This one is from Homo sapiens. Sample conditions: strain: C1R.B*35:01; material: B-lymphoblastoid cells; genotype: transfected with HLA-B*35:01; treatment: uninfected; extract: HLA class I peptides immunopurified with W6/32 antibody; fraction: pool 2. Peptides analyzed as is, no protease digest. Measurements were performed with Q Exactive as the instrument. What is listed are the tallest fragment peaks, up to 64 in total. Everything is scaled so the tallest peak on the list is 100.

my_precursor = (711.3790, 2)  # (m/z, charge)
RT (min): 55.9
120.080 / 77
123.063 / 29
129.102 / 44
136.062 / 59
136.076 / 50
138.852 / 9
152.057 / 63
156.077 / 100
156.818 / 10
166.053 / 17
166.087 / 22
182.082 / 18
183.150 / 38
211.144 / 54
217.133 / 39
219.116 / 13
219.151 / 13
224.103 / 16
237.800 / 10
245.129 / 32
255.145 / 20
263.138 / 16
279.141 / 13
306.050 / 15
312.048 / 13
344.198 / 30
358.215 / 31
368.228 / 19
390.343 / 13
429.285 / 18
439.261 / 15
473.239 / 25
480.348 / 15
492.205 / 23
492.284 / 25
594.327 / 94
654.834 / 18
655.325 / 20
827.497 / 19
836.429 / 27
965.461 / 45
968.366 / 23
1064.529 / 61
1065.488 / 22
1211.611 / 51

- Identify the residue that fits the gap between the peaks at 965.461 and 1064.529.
  The gap is 99.068, which matches valine (V), residue mass 99.068.

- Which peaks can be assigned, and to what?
  y(1) at 156.077; y(2) at 255.145; y(3) at 368.228; y(5) at 594.327; y(7) at 836.429; y(8) at 965.461; y(9) at 1064.529; y(10) at 1211.611; y(11)++ at 654.834; b(2) at 211.144; b(3) at 358.215; a(2) at 183.150; internal PF-CO at 217.133; internal PF at 245.129; internal PFV at 344.198; internal PFVE at 473.239; Imm-F at 120.080

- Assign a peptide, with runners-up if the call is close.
  * LPFVENQPELVH 99%

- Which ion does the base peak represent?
  For m/z 156.077, the assignment is y(1): the last residue (H), charge 1+.

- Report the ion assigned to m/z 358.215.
  The m/z 358.215 peak is b(3), meaning the first 3 residues (LPF), charge 1+.